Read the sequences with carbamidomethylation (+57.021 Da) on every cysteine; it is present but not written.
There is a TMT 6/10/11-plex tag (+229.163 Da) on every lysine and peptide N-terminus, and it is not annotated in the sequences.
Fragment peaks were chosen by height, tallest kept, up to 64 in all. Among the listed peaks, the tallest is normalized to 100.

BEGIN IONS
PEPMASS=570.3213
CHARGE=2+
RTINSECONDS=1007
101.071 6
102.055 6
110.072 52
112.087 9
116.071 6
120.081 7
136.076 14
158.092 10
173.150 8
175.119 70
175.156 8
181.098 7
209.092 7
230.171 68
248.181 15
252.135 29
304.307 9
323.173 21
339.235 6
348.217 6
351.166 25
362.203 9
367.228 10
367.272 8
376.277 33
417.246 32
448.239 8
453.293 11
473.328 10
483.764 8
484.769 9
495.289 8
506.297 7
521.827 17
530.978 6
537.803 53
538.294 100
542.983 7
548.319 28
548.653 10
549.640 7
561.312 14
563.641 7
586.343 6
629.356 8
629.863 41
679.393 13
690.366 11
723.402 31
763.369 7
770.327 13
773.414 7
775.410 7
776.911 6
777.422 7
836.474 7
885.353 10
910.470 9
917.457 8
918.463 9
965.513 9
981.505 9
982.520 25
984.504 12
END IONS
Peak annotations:
immonium Q	101.071
immonium E	102.055
immonium H	110.072
immonium R-NH3	112.087
y1-NH3	158.092
y1	175.119
intact tag	230.171
a1	339.235
b4++	362.203
b1	367.228
y3	417.246
b2	495.289
precursor-H2O++	561.312
b4	723.402
y6	773.414
b5	836.474
b6	965.513
Best candidate: HQLDLER
Estimated confidence: 95%
Lower-ranked matches: none
Formula: C46[13C]4H83N14[15N]O15
Calculated mass: 1138.6298 Da
Mass error: -1.5 ppm
Intensity explained: 34%
Cleavages seen: 5 of 6
Protein: Calpain-7 (Capn7, Q499T5)
Position in protein: 83-89
Neutral mass: 1138.628 Da
Order not fixed by the main ion series: L3-D4

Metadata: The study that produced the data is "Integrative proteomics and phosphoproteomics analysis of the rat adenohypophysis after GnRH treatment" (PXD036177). The sample was sourced from Rattus norvegicus. Recorded for this sample: material: adenohypophysis; multiplexed conditions: negative control and GnRH (gonadorelin) treated. Digest: trypsin. Fragmentation was carried out by HCD, with Q Exactive HF as the instrument.